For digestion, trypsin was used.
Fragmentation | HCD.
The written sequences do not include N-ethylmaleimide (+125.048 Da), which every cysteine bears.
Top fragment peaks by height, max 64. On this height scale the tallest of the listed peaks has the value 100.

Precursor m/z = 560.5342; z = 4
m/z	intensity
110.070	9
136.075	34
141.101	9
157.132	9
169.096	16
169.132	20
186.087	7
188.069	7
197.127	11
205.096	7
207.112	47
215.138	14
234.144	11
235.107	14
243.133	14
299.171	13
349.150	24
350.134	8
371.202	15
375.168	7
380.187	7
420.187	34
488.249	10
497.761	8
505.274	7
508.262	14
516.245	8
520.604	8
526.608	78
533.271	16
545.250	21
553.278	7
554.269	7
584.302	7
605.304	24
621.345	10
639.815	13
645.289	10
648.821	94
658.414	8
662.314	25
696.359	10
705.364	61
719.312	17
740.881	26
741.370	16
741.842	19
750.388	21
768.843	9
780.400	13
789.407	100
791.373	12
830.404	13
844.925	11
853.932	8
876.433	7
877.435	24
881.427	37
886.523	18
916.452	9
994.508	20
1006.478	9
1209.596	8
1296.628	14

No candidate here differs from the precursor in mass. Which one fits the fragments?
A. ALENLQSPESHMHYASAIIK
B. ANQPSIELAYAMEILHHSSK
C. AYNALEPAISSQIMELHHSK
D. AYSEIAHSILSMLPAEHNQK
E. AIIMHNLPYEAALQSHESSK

C
Matching b and y ions: 0 for A, 3 for B, 23 for C, 1 for D and 3 for E.

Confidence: very high
Assigned peaks:
234.144 y2
371.202 y3
508.262 y4
621.345 y5
750.388 y6
881.427 y7
994.508 y8
497.761 y8++
1209.596 y10
605.304 y10++
1296.628 y11
648.821 y11++
705.364 y12++
740.881 y13++
789.407 y14++
526.608 y14+++
853.932 y15++
235.107 b2
349.150 b3
420.187 b4
533.271 b5
662.314 b6
830.404 b8
553.278 y9-NH3++
639.815 y11-H2O++
696.359 y12-H2O++
780.400 y14-H2O++
844.925 y15-H2O++
516.245 b5-NH3
645.289 b6-NH3
207.112 a2
505.274 a5
141.101 int PA-CO
169.096 int PA
186.087 int NA
215.138 int LE-CO
243.133 int LE
299.171 int NAL
584.302 int PAISSQ
110.070 imm H
136.075 imm Y